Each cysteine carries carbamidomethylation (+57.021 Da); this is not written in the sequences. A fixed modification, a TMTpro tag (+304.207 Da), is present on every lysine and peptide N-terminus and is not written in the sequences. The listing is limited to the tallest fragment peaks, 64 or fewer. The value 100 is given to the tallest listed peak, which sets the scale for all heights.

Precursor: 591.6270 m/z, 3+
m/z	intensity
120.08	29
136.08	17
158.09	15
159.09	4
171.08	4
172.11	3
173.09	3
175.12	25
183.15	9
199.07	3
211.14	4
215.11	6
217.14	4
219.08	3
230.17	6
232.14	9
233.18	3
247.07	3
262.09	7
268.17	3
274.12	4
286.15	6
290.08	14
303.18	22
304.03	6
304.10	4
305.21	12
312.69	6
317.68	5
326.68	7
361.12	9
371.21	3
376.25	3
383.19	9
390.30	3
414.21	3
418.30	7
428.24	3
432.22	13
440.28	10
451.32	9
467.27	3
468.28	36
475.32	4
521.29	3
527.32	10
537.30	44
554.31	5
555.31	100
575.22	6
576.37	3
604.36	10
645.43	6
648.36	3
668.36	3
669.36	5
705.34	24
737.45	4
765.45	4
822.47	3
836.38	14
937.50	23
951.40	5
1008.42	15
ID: YSPLGDMLCEAGR
Probability: 0.99
Molecular formula: C69[13C]7H122N18[15N]2O24S2; Monoisotopic mass: 1771.8558 Da; Error: +1.9 ppm; Bonds covered: 10 of 12; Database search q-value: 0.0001; Residues the ladder does not order: P3-L4, L8-C9
Ion assignments:
m/z 555.31: b2
m/z 537.30: b2-H2O
m/z 468.28: b1
m/z 175.12: y1
m/z 705.34: y6
m/z 937.50: b6
m/z 303.18: y3
m/z 136.08: Imm-Y
m/z 1008.42: y9
m/z 158.09: y1-NH3
m/z 836.38: y7
m/z 290.08: CE internal
m/z 432.22: y4
m/z 305.21: cleaved tag
m/z 440.28: a1
m/z 527.32: a2
m/z 361.12: CEA internal
m/z 383.19: PLGD internal
m/z 183.15: PL-CO internal
m/z 232.14: y2
m/z 262.09: CE-CO internal
m/z 575.22: y5-NH3
m/z 215.11: y2-NH3
m/z 286.15: y3-NH3
m/z 951.40: y8
m/z 274.12: LC internal
m/z 737.45: a4
m/z 765.45: b4
m/z 211.14: PL internal
m/z 304.10: GDM internal
m/z 219.08: DM-CO internal
m/z 414.21: y4-H2O
m/z 822.47: b5
m/z 268.17: PLG internal
m/z 247.07: DM internal

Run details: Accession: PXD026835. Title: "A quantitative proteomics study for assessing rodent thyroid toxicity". Biological source: Rattus norvegicus. Sample details: strain: Wistar (RjHan:WI), male; material: liver; fraction: 2. Digest: trypsin. MS/MS on Q Exactive HF, fragmentation by HCD.